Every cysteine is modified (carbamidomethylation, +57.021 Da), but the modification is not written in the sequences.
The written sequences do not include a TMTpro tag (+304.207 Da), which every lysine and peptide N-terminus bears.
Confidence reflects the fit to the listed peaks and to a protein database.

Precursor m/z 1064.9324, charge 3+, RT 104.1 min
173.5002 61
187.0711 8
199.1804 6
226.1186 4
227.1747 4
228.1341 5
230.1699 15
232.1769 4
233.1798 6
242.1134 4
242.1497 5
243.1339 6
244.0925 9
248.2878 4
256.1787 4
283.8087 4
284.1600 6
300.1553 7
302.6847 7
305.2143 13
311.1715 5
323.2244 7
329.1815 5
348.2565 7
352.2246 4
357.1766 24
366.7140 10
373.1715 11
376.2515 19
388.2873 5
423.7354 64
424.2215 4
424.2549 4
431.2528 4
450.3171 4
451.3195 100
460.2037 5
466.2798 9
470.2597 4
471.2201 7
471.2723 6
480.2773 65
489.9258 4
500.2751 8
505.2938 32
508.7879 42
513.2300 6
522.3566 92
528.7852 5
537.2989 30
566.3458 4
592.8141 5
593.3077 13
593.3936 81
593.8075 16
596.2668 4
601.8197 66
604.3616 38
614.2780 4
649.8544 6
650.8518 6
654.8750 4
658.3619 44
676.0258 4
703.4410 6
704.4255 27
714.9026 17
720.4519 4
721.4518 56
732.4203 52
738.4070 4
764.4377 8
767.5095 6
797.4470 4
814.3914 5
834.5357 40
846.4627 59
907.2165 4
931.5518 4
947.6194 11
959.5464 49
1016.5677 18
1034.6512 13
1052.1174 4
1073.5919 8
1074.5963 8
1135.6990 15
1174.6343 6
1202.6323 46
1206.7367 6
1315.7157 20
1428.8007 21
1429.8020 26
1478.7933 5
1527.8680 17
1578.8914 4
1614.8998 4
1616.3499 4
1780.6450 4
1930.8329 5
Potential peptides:
  AEVQNLGGELIVSGLDSATSLIQAAK, 99%
Elemental formula: C127[13C]14H240N32[15N]4O46; Monoisotopic mass: 3191.7899 Da; Error: -4.5 ppm; Intensity explained: 60%; Bonds covered: 22 of 25; Organism: Rattus norvegicus; Order taken from the database: G14-S17
Ions assigned: 451.3195 [y1] | 522.3566 [y2] | 593.3936 [y3] | 846.4627 [b5] | 721.4518 [y4] | 732.4203 [b4] | 959.5464 [b6] | 1202.6323 [b9] | 834.5357 [y5] | 604.3616 [b3] | 505.2938 [b2] | 704.4255 [y4-NH3] | 1429.8020 [b11+i] | 357.1766 [int. EVQ] | 1428.8007 [b11] | 1315.7157 [b10] | 376.2515 [b1] | 1016.5677 [b7] | 1527.8680 [b12] | 1135.6990 [y8] | 305.2143 [cleaved tag] | 1034.6512 [y7] | 373.1715 [int. SGLD] | 947.6194 [y6] | 244.0925 [int. GGE] | 187.0711 [int. GE] | 1074.5963 [b8+i] | 1073.5919 [b8] | 471.2201 [int. EVQN] | 300.1553 [int. GEL] | 348.2565 [a1] | 199.1804 [int. LI-CO] | 243.1339 [int. EL] | 1174.6343 [a9] | 1206.7367 [y9] | 703.4410 [y4-H2O] | 242.1497 [int. IQ] | 228.1341 [int. VQ] | 1614.8998 [b13] | 227.1747 [int. LI] | 931.5518 [a6] | 1578.8914 [y13]

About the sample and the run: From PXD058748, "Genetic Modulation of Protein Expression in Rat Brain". organism=Rattus norvegicus. Conditions of this sample: material: whole brain. Proteolysis was carried out with trypsin. Acquisition: HCD on Orbitrap Fusion.